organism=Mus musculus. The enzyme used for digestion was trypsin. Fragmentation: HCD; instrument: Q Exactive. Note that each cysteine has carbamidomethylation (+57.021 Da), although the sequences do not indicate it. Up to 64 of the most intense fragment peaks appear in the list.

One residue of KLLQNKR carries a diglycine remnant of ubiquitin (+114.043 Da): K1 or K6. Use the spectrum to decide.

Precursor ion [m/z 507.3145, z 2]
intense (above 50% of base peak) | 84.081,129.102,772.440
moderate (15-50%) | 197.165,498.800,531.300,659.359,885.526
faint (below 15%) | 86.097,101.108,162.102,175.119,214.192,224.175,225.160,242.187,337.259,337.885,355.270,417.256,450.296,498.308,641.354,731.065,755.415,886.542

y4 at 659.359, y5 at 772.440 and y6 at 885.526: consistent with K6, not with K1. Modified at K6: KLLQNK[GG]R.

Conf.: high
Annotated peaks: 84.08 imm(K-NH3); 772.44 y5; 885.53 y6; 659.36 y4; 498.80 prec-NH3++; 531.30 y3; 101.11 a1; 86.10 imm(L/I); 242.19 b2; 337.26 b3-H2O; 225.16 b2-NH3; 175.12 y1; 355.27 b3; 755.42 y5-NH3; 417.26 y2; 498.31 prec-H2O++; 224.18 b2-H2O; 214.19 a2